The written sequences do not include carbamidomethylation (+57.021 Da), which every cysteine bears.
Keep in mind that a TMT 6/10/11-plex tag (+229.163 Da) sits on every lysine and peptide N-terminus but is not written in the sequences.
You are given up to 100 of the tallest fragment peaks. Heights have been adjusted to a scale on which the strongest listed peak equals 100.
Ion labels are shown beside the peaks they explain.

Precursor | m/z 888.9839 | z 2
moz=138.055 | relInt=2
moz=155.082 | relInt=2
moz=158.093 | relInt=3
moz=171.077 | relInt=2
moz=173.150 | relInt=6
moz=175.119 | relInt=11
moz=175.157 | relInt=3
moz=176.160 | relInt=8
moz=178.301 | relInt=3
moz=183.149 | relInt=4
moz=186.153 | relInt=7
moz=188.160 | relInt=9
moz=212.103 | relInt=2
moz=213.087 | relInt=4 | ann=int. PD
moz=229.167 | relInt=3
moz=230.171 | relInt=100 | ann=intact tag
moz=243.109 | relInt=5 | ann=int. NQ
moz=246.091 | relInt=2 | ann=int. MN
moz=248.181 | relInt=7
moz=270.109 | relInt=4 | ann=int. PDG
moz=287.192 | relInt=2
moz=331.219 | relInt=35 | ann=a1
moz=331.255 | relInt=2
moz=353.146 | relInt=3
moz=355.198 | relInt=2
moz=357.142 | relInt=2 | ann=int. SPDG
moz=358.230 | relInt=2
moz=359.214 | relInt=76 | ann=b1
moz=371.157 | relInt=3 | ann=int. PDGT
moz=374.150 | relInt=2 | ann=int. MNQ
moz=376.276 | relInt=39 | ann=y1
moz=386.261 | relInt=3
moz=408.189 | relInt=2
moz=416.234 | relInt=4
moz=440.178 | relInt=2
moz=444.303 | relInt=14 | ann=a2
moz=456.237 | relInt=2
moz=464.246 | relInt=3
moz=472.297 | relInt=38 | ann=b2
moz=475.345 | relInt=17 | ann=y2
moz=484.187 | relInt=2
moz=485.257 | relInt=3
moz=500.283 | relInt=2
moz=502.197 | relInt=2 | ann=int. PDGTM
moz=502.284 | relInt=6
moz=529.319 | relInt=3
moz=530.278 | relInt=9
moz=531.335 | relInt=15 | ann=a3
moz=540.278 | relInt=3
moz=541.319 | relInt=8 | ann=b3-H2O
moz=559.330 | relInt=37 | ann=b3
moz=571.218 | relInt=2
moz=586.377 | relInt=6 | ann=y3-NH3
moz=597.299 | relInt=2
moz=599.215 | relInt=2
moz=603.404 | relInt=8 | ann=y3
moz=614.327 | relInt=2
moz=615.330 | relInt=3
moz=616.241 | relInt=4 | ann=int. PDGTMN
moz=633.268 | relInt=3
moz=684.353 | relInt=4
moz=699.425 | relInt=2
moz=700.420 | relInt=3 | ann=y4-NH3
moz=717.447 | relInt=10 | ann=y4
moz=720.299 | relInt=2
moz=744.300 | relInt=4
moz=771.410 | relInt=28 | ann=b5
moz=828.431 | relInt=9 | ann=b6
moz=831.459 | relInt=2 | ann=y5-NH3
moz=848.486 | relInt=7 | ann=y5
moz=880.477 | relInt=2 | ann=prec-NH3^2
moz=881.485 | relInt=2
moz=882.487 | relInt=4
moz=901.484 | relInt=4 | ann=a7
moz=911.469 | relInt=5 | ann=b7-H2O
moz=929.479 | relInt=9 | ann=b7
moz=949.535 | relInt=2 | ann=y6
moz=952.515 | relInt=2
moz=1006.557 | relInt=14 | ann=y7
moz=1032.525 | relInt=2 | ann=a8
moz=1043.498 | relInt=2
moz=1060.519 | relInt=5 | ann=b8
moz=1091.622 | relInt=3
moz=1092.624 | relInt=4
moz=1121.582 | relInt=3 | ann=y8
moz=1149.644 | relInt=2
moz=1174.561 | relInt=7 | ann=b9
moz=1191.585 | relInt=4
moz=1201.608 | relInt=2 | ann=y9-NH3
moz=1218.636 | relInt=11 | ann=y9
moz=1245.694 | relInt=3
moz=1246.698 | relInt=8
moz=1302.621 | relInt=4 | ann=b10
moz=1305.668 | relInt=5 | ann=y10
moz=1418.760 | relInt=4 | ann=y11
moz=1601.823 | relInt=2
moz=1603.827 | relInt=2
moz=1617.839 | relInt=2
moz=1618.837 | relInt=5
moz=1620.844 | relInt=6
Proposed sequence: ELSPDGTMNQVK 0.99
Modifications: only the fixed ones
Formula: C70[13C]8H131N17[15N]2O25S
Calculated mass: 1775.9493 Da
Explained intensity: 73%
Bond coverage: 11 of 11
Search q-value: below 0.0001
Source protein: Apolipoprotein D (Apod, P51910)
Position in protein: 80-91
Species: Mus musculus
Observed mass: 1775.953 Da
Residues whose order the peaks leave open: none

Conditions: Sample species: Mus musculus. Conditions of this sample: material: spinal cord, Triton X-100 insoluble fraction; extract: 0.5% Triton X-100 insoluble fraction. Peptides were produced with trypsin as the protease. The instrument used was Orbitrap Fusion Lumos.